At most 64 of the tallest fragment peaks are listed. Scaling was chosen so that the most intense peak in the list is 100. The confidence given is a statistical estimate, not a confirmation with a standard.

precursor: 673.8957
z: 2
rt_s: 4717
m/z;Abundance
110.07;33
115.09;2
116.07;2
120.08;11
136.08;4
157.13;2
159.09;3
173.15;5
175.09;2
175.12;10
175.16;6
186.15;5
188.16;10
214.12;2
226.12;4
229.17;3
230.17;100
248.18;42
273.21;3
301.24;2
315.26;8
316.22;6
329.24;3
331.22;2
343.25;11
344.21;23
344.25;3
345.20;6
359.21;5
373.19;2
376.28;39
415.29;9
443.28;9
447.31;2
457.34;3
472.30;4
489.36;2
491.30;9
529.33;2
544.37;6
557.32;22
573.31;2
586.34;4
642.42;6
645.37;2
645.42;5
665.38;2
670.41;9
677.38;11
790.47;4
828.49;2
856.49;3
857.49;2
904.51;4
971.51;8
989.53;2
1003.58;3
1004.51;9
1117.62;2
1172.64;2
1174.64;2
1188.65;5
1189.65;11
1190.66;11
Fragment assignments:
- Imm-W, 159.09
- cleaved tag, 230.17
- a1, 316.22
- b1, 344.21
- y1, 376.28
- a2, 415.29
- b2, 443.28
- y2, 491.30
- a3, 529.33
- b3, 557.32
- a4, 642.42
- prec-NH3^2, 665.38
- b4, 670.41
- y3, 677.38
- y4, 790.47
- a5, 828.49
- b5, 856.49
- y5, 904.51
- b6, 971.51
- y6, 1003.58
Sequences that fit:
  (tmt)-NVNLWDK(tmt) 99%
Chemical formula: C56[13C]8H101N13[15N]2O16
Monoisotopic mass: 1345.7760 Da
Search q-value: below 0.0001
From protein: Trinucleotide repeat-containing gene 6B protein (TNRC6B, Q9UPQ9)

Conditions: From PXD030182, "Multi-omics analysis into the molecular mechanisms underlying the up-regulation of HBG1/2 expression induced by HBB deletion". The sample material stems from Homo sapiens. FASP trypsin digestion, 6-plex TMT labelling, HPLC peptide fractionation, TiO2 phosphopeptide enrichment; nano-LC (EASY-nLC 1000) C18 gradient with formic acid/acetonitrile, Orbitrap Exploris 480, DDA top-15 HCD. The sample: strain: HUDEP2; material: cells; mixed conditions: wild type and HBB knockout. Enzyme used for proteolysis: trypsin. Fragmentation: HCD.